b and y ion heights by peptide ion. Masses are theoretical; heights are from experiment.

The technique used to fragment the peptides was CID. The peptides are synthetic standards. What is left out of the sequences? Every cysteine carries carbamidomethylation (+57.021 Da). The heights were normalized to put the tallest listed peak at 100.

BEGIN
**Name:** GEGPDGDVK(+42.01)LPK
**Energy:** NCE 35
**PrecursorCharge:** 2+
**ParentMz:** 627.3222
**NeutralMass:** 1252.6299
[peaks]
(244.1656, 38) <y2>
(357.2496, 15) <y3>
(449.2010, 3) <b9++>
(456.1725, 9) <b5>
(457.2531, 2) <y8++>
(505.7431, 37) <b10++>
(513.1940, 3) <b6>
(527.3552, 19) <y4>
(534.2902, 100) <y10++>
(554.2695, 2) <b11++>
(598.8115, 8) <y11++>
(727.2893, 6) <b8>
(741.4505, 7) <y6>
(798.4720, 21) <y7>
(897.3948, 12) <b9>
(913.4989, 5) <y8>
(1010.5517, 58) <y9>
(1067.5731, 5) <y10>
(1107.5317, 2) <b11>
END

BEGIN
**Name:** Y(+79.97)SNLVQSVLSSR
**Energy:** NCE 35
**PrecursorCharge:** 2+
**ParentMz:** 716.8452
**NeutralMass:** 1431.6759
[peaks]
(262.1510, 6) <y2>
(331.0690, 12) <b2>
(349.1830, 34) <y3>
(445.1119, 7) <b3>
(462.2671, 48) <y4>
(551.8144, 5) <y10++>
(558.1960, 50) <b4>
(561.3355, 10) <y5>
(595.3304, 2) <y11++>
(648.3675, 43) <y6>
(657.2643, 55) <b5>
(776.4261, 100) <y7>
(785.3229, 18) <b6>
(872.3550, 4) <b7>
(875.4945, 59) <y8>
(971.4234, 18) <b8>
(988.5786, 10) <y9>
(1084.5074, 28) <b9>
(1102.6215, 5) <y10>
(1171.5394, 5) <b10>
(1258.5715, 2) <b11>
END

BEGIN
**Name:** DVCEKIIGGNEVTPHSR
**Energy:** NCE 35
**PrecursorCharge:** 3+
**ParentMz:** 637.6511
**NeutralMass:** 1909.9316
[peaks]
(200.1086, 3) <y3++>
(215.1026, 4) <b2>
(248.6350, 13) <y4++>
(262.1510, 5) <y2>
(299.1588, 7) <y5++>
(348.6930, 4) <y6++>
(375.1333, 6) <b3>
(399.2099, 6) <y3>
(413.2143, 5) <y7++>
(429.7231, 1) <b7++>
(458.2339, 1) <b8++>
(470.2358, 5) <y8++>
(486.7446, 2) <b9++>
(496.2627, 95) <y4>
(498.7465, 7) <y9++>
(504.1759, 7) <b4>
(527.2573, 21) <y10++>
(543.7661, 4) <b10++>
(583.7993, 17) <y11++>
(597.3104, 100) <y5>
(608.2874, 49) <b11++>
(657.8215, 7) <b12++>
(696.3787, 50) <y6>
(704.3888, 14) <y13++>
(708.3454, 20) <b13++>
(745.3549, 17) <b6>
(768.9101, 22) <y14++>
(825.4213, 15) <y7>
(848.9254, 78) <y15++>
(858.4390, 37) <b7>
(868.9172, 4) <b16++>
(915.4604, 9) <b8>
(939.4643, 2) <y8>
(972.4819, 6) <b9>
(996.4857, 1) <y9>
(1053.5072, 5) <y10>
(1086.5248, 3) <b10>
(1215.5674, 12) <b11>
(1314.6359, 3) <b12>
(1415.6835, 3) <b13>
END

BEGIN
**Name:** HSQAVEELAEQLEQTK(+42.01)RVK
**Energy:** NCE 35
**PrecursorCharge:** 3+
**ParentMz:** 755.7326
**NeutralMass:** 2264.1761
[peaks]
(225.0982, 4) <b2>
(246.1812, 2) <y2>
(286.6976, 1) <y4++>
(353.1568, 2) <b3>
(391.1774, 1) <b7++>
(401.2507, 3) <y6++>
(402.2823, 5) <y3>
(424.1939, 3) <b4>
(447.7194, 3) <b8++>
(465.7720, 2) <y7++>
(483.2380, 3) <b9++>
(522.3140, 2) <y8++>
(523.2623, 5) <b5>
(547.7593, 3) <b10++>
(572.3879, 6) <y4>
(586.3433, 7) <y9++>
(611.7886, 1) <b11++>
(650.8646, 4) <y10++>
(652.3049, 4) <b6>
(668.3306, 5) <b12++>
(673.4355, 8) <y5>
(686.3832, 5) <y11++>
(732.8519, 2) <b13++>
(742.9252, 5) <y12++>
(781.3475, 8) <b7>
(801.4941, 9) <y6>
(807.4465, 9) <y13++>
(871.9678, 11) <y14++>
(894.4316, 6) <b8>
(921.5020, 13) <y15++>
(930.5367, 14) <y7>
(932.4578, 2) <b16++>
(957.0206, 46) <y16++>
(965.4687, 5) <b9>
(1010.5084, 8) <b17++>
(1021.0499, 70) <y17++>
(1043.6207, 7) <y8>
(1060.0426, 16) <b18++>
(1064.5659, 100) <y18++>
(1094.5112, 4) <b10>
(1171.6793, 4) <y9>
(1222.5698, 3) <b11>
(1300.7219, 3) <y10>
(1371.7590, 2) <y11>
(1464.6965, 2) <b13>
END

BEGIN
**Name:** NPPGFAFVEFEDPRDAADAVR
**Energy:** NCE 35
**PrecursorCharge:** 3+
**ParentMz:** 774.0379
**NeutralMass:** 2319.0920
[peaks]
(345.2245, 6) <y3>
(485.7569, 69) <y9++>
(513.2456, 1) <b5>
(543.2703, 3) <y10++>
(584.2827, 1) <b6>
(602.3256, 2) <y6>
(607.7916, 1) <y11++>
(681.3259, 7) <y12++>
(717.3526, 2) <y7>
(731.3511, 1) <b7>
(745.8472, 11) <y13++>
(795.3813, 9) <y14++>
(859.8941, 1) <b15++>
(868.9156, 13) <y15++>
(895.4127, 1) <b16++>
(904.4341, 19) <y16++>
(970.5065, 6) <y9>
(977.9683, 6) <y17++>
(988.4447, 3) <b18++>
(1006.4791, 23) <y18++>
(1055.0055, 100) <y19++>
(1350.6001, 9) <b12>
END

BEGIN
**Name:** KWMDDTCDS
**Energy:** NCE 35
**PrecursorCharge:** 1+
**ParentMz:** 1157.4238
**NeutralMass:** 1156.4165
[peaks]
(446.2220, 4) <b3>
(561.2490, 18) <b4>
(676.2759, 25) <b5>
(712.2090, 3) <y6>
(777.3236, 11) <b6>
(843.2495, 11) <y7>
(937.3542, 16) <b7>
(1029.3289, 26) <y8>
(1052.3812, 100) <b8>
END

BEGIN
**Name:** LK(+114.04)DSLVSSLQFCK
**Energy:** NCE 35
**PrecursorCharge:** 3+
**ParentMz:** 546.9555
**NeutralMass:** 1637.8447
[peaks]
(227.6096, 3) <y3++>
(291.6389, 4) <y4++>
(307.1435, 12) <y2>
(336.1898, 3) <b5++>
(348.1809, 7) <y5++>
(356.2292, 4) <b2>
(385.7240, 34) <b6++>
(391.6969, 10) <y6++>
(429.2400, 27) <b7++>
(435.2129, 63) <y7++>
(454.2119, 69) <y3>
(471.2562, 4) <b3>
(472.7560, 9) <b8++>
(484.7471, 21) <y8++>
(529.2980, 37) <b9++>
(558.2882, 8) <b4>
(582.2704, 100) <y4>
(584.8052, 63) <y10++>
(593.3273, 31) <b10++>
(642.3187, 4) <y11++>
(666.8615, 17) <b11++>
(671.3723, 57) <b5>
(695.3545, 28) <y5>
(746.8768, 44) <b12++>
(763.3876, 5) <y12++>
(770.4407, 48) <b6>
(782.3865, 21) <y6>
(857.4727, 9) <b7>
(869.4186, 45) <y7>
(944.5048, 8) <b8>
(968.4870, 2) <y8>
(1057.5887, 2) <b9>
END

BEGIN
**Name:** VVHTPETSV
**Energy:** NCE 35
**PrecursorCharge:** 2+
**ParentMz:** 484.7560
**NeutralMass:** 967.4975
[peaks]
(199.1441, 4) <b2>
(205.1183, 43) <y2>
(267.6554, 2) <b5++>
(306.1660, 15) <y3>
(332.1767, 2) <b6++>
(336.2030, 5) <b3>
(382.7005, 17) <b7++>
(385.6876, 45) <y7++>
(426.2165, 100) <b8++>
(435.2086, 7) <y4>
(437.2507, 11) <b4>
(532.2613, 8) <y5>
(633.3090, 4) <y6>
(663.3461, 31) <b6>
(764.3937, 63) <b7>
(770.3679, 7) <y7>
(851.4258, 40) <b8>
(869.4363, 4) <y8>
END

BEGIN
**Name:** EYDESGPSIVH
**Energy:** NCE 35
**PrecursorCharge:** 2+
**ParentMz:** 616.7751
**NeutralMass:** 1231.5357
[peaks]
(255.1452, 18) <y2>
(293.1132, 4) <b2>
(368.2292, 10) <y3>
(408.1401, 4) <b3>
(413.2087, 2) <y8++>
(455.2613, 6) <y4>
(470.7222, 7) <y9++>
(537.1827, 7) <b4>
(552.3140, 67) <y5>
(609.3355, 92) <y6>
(681.2362, 7) <b6>
(696.3675, 100) <y7>
(825.4101, 14) <y8>
(865.3210, 1) <b8>
(940.4371, 29) <y9>
(978.4051, 2) <b9>
(1077.4735, 3) <b10>
END

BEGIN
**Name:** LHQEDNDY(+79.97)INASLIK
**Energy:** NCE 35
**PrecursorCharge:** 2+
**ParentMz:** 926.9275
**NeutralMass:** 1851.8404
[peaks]
(260.1969, 2) <y2>
(373.2809, 13) <y3>
(379.2088, 26) <b3>
(379.7422, 4) <y7++>
(460.3130, 33) <y4>
(508.2514, 17) <b4>
(531.3501, 19) <y5>
(548.1926, 5) <b8++>
(558.7704, 2) <y9++>
(604.7346, 2) <b9++>
(615.7919, 5) <y10++>
(623.2784, 35) <b5>
(645.3930, 41) <y6>
(661.7561, 12) <b10++>
(673.3054, 2) <y11++>
(697.2747, 16) <b11++>
(737.3213, 14) <b6>
(740.7906, 13) <b12++>
(758.4771, 25) <y7>
(797.3327, 5) <b13++>
(801.8560, 30) <y13++>
(852.3483, 38) <b7>
(853.8747, 8) <b14++>
(870.3854, 100) <y14++>
(1001.5067, 50) <y8>
(1095.3779, 21) <b8>
(1116.5337, 23) <y9>
(1208.4619, 33) <b9>
(1230.5765, 57) <y10>
(1322.5049, 12) <b10>
(1345.6035, 45) <y11>
(1393.5420, 24) <b11>
(1474.6461, 26) <y12>
(1480.5740, 7) <b12>
(1593.6581, 12) <b13>
(1602.7047, 2) <y13>
(1706.7422, 12) <b14>
END